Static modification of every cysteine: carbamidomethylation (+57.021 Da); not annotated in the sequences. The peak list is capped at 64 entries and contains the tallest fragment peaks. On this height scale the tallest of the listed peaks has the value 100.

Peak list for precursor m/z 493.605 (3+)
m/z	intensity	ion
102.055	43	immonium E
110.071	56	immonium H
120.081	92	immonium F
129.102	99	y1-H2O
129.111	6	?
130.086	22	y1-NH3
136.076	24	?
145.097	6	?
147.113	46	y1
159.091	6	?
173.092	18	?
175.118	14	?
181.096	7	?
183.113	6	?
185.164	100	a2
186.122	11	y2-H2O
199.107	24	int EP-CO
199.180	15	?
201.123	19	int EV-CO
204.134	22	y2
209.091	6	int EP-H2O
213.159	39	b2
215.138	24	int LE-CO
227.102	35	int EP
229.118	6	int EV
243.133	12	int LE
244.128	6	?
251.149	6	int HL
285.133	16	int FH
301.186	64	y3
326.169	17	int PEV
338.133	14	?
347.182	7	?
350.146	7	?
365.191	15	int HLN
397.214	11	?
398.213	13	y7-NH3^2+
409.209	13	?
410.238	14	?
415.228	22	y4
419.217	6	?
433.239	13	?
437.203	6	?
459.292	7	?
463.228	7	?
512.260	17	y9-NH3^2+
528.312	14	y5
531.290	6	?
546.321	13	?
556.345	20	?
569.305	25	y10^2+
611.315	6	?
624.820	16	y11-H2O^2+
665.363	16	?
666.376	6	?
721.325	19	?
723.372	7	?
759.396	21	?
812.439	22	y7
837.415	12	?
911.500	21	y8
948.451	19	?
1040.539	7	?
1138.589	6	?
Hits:
1. VLEPEVFHLNPGK - 0.99
Modifications: none | Formula: C69H107N17O19 | Calculated monoisotopic mass: 1477.7929 Da | Matched intensity: 72% | Bonds covered: 9 of 12 | Stretches of unproven order: V1-L2, P4-E5, F7-H8

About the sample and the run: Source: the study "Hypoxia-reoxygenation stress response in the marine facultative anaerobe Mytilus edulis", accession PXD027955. The sample material stems from Mytilus edulis. Conditions of this sample: material: digestive gland mitochondria; extract: phosphoprotein enrichment; treatment: hypoxia-reoxygenation (10 min anoxia, 15 min reoxygenation). The protease used was trypsin. Acquisition was done on Q Exactive.